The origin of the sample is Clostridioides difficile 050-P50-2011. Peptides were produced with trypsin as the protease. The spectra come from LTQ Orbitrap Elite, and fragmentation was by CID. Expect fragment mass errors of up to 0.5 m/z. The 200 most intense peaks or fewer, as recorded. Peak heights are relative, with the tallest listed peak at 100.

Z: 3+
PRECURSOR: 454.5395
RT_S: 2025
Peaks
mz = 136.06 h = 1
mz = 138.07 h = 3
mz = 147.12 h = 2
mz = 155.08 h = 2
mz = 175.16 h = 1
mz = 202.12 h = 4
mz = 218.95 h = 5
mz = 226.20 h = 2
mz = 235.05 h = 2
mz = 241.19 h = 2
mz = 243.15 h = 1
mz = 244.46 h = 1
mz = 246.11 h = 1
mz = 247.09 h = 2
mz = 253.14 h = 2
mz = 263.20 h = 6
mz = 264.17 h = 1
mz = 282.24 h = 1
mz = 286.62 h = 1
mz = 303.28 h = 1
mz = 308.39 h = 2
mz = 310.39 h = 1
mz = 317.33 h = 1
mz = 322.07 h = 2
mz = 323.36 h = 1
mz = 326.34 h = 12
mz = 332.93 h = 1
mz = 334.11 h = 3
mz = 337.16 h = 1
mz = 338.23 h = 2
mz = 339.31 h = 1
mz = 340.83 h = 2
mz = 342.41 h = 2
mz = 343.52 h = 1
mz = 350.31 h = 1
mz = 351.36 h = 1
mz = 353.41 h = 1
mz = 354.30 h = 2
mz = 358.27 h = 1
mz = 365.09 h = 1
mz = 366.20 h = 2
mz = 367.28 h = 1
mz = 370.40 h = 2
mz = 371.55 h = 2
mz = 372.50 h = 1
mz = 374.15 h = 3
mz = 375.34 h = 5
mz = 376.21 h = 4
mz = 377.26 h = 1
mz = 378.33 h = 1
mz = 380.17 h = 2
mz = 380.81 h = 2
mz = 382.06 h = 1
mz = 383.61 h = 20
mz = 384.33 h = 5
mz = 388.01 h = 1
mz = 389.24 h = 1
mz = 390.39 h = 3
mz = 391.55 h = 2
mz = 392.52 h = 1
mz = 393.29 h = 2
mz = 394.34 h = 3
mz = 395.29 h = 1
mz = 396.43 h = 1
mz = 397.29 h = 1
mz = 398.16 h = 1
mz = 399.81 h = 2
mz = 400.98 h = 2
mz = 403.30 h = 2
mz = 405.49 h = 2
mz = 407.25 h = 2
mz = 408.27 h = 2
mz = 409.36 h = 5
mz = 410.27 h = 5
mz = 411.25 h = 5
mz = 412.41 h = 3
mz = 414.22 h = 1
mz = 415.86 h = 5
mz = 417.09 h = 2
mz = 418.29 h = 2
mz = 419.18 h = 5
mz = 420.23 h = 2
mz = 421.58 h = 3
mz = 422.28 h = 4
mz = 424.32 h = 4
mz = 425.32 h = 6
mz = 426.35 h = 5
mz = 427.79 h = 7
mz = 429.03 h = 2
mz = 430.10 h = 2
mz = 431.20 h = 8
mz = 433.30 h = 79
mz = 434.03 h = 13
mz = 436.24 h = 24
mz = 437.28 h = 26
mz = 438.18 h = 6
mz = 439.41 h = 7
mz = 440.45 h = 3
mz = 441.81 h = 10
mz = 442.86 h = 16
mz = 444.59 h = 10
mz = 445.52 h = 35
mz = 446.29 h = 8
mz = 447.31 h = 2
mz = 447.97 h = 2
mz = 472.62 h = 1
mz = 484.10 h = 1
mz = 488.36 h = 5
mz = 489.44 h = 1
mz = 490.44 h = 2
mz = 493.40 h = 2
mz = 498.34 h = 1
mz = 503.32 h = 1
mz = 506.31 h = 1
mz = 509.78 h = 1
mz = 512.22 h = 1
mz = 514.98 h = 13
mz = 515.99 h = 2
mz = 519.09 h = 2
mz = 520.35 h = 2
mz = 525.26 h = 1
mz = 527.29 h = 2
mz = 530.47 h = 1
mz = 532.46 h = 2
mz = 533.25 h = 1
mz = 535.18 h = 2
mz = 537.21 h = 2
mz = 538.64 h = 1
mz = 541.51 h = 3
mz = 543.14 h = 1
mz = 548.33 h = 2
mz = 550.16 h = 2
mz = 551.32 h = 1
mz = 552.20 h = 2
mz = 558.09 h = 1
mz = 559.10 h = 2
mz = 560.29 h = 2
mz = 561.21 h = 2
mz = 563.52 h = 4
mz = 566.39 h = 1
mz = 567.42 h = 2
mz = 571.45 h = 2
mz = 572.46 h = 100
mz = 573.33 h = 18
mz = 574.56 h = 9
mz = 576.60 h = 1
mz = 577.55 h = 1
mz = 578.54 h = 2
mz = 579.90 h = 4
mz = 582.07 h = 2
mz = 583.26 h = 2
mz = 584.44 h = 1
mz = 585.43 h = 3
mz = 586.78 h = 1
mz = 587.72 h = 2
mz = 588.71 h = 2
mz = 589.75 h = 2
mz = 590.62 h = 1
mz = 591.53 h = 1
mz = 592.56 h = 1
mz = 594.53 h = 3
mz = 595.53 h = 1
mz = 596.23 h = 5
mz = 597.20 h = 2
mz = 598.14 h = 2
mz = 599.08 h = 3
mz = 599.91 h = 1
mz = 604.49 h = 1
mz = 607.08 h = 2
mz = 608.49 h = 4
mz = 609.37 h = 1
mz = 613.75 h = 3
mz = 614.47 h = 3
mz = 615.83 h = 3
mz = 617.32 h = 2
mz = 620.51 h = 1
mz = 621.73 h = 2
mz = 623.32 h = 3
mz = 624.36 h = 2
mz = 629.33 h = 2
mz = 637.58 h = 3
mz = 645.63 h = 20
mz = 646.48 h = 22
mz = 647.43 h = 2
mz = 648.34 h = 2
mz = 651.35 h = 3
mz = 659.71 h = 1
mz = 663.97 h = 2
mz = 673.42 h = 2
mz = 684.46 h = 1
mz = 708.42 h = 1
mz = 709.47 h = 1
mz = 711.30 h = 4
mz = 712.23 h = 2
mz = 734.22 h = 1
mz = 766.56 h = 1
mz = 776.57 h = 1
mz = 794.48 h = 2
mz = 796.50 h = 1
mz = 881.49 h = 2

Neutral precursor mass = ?
It is 1360.597 Da, since (m/z − 1.00728) × 3 gives that value.

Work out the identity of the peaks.
- y4, 488.36
- y5, 651.35
- y5 2+, 326.34
- y6 2+, 383.61
- y8 2+, 514.98
- y9 2+, 572.46
- y10 2+, 645.63
- b3, 334.11
- b5, 596.23
- b6, 711.30
- y4 isotope, 489.44
- b5 isotope, 597.20
- b6 isotope, 712.23

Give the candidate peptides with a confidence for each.
AM[+15.9949]DFDDYNKVK
Match probability: 0.99
Other possibilities: none

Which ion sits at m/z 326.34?
The peak at m/z 326.34 is the ion y5 2+, which here means the last 5 residues (YNKVK), charge 2+.